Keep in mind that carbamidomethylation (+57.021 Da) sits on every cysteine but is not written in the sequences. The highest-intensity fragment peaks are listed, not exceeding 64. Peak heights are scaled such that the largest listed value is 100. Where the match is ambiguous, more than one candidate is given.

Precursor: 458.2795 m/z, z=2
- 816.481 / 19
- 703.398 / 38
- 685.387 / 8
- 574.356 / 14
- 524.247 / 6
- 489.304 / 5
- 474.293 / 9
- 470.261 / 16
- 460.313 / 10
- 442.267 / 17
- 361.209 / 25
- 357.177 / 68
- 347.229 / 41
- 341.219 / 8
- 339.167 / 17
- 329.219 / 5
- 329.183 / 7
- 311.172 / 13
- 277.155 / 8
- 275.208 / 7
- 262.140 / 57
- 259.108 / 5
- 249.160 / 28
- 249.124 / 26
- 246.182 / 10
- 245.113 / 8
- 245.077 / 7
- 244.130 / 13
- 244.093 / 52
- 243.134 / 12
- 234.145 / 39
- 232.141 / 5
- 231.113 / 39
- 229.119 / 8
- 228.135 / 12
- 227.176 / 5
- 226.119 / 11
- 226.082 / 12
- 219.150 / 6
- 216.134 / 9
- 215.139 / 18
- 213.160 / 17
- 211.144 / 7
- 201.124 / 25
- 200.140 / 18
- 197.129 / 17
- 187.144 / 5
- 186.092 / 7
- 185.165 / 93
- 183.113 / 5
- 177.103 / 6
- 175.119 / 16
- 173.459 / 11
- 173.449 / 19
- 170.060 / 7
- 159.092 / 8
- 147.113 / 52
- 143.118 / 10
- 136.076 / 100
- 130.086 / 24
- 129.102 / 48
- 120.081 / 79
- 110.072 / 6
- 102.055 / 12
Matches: {"VLENILSK": "99%"}
Mass error: +0.8 ppm | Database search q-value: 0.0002 | Species: Fusobacterium nucleatum | Observed mass: 914.544 Da
Matched peaks:
- 816.481 / 19 y7
- 703.398 / 38 y6
- 685.387 / 8 y6-H2O
- 574.356 / 14 y5
- 524.247 / 6 ?
- 489.304 / 5 ?
- 474.293 / 9 ?
- 470.261 / 16 int(LENI)
- 460.313 / 10 y4
- 442.267 / 17 ?
- 361.209 / 25 ?
- 357.177 / 68 int(LEN)
- 347.229 / 41 y3
- 341.219 / 8 int(NIL)
- 339.167 / 17 int(LEN-H2O)
- 329.219 / 5 y3-H2O
- 329.183 / 7 ?
- 311.172 / 13 ?
- 277.155 / 8 ?
- 275.208 / 7 ?
- 262.140 / 57 ?
- 259.108 / 5 ?
- 249.160 / 28 ?
- 249.124 / 26 ?
- 246.182 / 10 ?
- 245.113 / 8 ?
- 245.077 / 7 ?
- 244.130 / 13 ?
- 244.093 / 52 ?
- 243.134 / 12 ?
- 234.145 / 39 y2
- 232.141 / 5 ?
- 231.113 / 39 ?
- 229.119 / 8 ?
- 228.135 / 12 ?
- 227.176 / 5 ?
- 226.119 / 11 ?
- 226.082 / 12 ?
- 219.150 / 6 ?
- 216.134 / 9 y2-H2O
- 215.139 / 18 ?
- 213.160 / 17 b2
- 211.144 / 7 ?
- 201.124 / 25 ?
- 200.140 / 18 ?
- 197.129 / 17 ?
- 187.144 / 5 ?
- 186.092 / 7 ?
- 185.165 / 93 a2
- 183.113 / 5 ?
- 177.103 / 6 ?
- 175.119 / 16 ?
- 173.459 / 11 ?
- 173.449 / 19 ?
- 170.060 / 7 ?
- 159.092 / 8 ?
- 147.113 / 52 y1
- 143.118 / 10 ?
- 136.076 / 100 ?
- 130.086 / 24 y1-NH3
- 129.102 / 48 y1-H2O
- 120.081 / 79 ?
- 110.072 / 6 ?
- 102.055 / 12 imm E

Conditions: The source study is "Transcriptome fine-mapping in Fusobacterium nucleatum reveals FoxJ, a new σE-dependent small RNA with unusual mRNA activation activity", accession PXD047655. organism=Fusobacterium nucleatum subsp. nucleatum ATCC 23726. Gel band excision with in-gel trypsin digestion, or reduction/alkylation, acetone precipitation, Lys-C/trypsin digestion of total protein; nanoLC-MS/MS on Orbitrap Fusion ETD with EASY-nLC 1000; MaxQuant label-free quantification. Recorded for this sample: strain: ATCC 23726; material: cells; genome: NZ_CP028109.1. The proteins underwent trypsin digestion. MS/MS on Orbitrap Fusion, fragmentation by HCD.